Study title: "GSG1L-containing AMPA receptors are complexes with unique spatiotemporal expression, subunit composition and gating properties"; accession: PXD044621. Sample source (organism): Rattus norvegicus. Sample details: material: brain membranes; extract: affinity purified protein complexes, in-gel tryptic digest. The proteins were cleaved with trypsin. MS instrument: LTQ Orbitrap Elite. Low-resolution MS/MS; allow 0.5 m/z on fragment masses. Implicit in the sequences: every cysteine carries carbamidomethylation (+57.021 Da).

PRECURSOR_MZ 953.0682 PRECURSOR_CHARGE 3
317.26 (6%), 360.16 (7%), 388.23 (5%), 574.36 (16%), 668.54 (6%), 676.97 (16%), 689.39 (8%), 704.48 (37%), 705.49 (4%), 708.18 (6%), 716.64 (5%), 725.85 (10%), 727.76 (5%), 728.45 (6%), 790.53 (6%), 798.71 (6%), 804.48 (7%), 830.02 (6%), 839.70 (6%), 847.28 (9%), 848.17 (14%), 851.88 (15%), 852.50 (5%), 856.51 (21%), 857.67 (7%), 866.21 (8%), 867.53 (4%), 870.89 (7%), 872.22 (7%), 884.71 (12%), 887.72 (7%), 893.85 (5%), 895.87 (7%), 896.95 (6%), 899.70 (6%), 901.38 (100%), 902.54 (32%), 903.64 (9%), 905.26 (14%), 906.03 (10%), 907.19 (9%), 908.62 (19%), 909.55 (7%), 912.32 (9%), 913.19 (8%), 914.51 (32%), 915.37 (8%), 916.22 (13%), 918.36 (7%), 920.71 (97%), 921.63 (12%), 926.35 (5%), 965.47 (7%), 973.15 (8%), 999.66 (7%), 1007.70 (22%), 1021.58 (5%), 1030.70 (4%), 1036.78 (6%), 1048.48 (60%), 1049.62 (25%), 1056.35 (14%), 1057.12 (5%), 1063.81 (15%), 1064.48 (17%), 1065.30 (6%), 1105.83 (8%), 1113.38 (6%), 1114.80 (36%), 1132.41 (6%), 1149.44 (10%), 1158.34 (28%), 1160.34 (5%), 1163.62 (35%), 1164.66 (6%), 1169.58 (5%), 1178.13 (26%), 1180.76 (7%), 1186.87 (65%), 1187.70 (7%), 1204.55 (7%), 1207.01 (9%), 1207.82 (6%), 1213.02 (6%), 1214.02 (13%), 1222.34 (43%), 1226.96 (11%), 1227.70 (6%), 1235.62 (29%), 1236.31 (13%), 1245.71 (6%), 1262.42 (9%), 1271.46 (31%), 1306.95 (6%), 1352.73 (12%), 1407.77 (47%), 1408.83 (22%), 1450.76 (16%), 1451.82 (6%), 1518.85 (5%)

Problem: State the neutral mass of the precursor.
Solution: Taking the proton mass 1.00728 off the m/z and then multiplying by 3 gives 2856.183 Da.

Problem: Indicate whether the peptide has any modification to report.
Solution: Yes, this peptide has phosphorylation on S9.

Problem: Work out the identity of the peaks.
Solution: 574.36 -> y5; 689.39 -> y6; 804.48 -> y7; 901.38 -> y8; 1048.48 -> y9; 1163.62 -> y10; 1407.77 -> y12; 704.48 -> y12^2+; 916.22 -> y16^2+; 973.15 -> y17^2+; 1056.35 -> y18^2+; 1207.01 -> y21^2+; 1235.62 -> y22^2+; 1271.46 -> y23^2+; 317.26 -> b3; 388.23 -> b4; 1450.76 -> b14; 1007.70 -> y18-H3PO4^2+; 1158.34 -> y21-H3PO4^2+; 1186.87 -> y22-H3PO4^2+; 1222.34 -> y23-H3PO4^2+; 728.45 -> b8-H2O; 1352.73 -> b14-H3PO4; 676.97 -> b14-H3PO4^2+; 856.51 -> b17-H3PO4^2+; 848.17 -> b16^2+ or y23^3+; 1114.80 -> y20-H3PO4^2+ or b11; 920.71 -> parent-H3PO4^3+; 902.54 -> y8 isotope; 1049.62 -> y9 isotope; 1164.66 -> y10 isotope; 1408.83 -> y12 isotope; 1451.82 -> b14 isotope

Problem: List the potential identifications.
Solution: MGQAGSTIS(ph)NSHAQPFDFPDDNQNAK [0.85] or MGQAGSTISNS(ph)HAQPFDFPDDNQNAK [0.10]
The fragments leave the site open.

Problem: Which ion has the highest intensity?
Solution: The m/z 901.38 peak is y8, meaning the last 8 residues (PDDNQNAK), charge 1+.

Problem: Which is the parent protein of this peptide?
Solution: Gap junction alpha-1 protein (Gja1, P08050), residues 320 to 345.

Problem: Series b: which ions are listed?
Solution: b3, b4 and b14.

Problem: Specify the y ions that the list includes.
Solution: y5, y6, y7, y8, y9, y10, y12, y16, y17, y18, y21, y22 and y23.